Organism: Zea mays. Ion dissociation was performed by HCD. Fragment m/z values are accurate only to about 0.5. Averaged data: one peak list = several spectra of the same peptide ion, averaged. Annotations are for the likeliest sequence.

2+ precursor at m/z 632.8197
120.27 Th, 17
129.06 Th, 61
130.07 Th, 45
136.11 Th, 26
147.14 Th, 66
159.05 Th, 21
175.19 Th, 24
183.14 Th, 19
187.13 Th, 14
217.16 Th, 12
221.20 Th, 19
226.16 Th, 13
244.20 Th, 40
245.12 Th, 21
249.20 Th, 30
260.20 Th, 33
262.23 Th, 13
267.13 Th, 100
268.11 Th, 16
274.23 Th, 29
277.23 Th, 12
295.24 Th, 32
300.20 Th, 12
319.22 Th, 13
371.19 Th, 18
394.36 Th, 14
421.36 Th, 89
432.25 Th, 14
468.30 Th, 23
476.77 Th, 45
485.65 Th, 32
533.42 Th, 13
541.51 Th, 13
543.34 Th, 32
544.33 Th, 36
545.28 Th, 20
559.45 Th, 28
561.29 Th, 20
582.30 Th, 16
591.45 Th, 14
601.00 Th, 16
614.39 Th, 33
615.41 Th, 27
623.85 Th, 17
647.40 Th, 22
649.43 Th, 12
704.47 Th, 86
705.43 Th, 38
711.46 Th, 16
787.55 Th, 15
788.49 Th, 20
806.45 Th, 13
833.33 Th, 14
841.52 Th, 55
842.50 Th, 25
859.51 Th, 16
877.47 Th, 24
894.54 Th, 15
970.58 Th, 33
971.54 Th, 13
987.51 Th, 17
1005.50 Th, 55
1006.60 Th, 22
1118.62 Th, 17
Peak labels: 147.14 [y1 +K]; 260.20 [y2 +I]; 647.40 [y6]; 704.47 [y7 +G]; 841.52 [y8 +H]; 421.36 [y8^2+]; 970.58 [y9 +E]; 559.45 [y10^2+ +F]; 295.24 [b2 +FF]; 561.29 [b4 +EH]; 806.45 [b7 +GST]; 877.47 [b8 +A]; 1005.50 [b9 +Q]; 1118.62 [b10 +I]; 277.23 [b2-18]; 543.34 [b4-18]; 788.49 [b7-18]; 859.51 [b8-18]; 987.51 [b9-18]; 267.13 [a2]; 533.42 [a4]; 623.85 [precursor-18^2+]; 842.50 [y8 isotope]; 971.54 [y9 isotope]; 1006.60 [b9 isotope]
Peptide: FFEHGSTAQIK
Match confidence: high, 99%
PTMs: none
Bond coverage: 9 of 10
Stretches of unproven order: S6-T7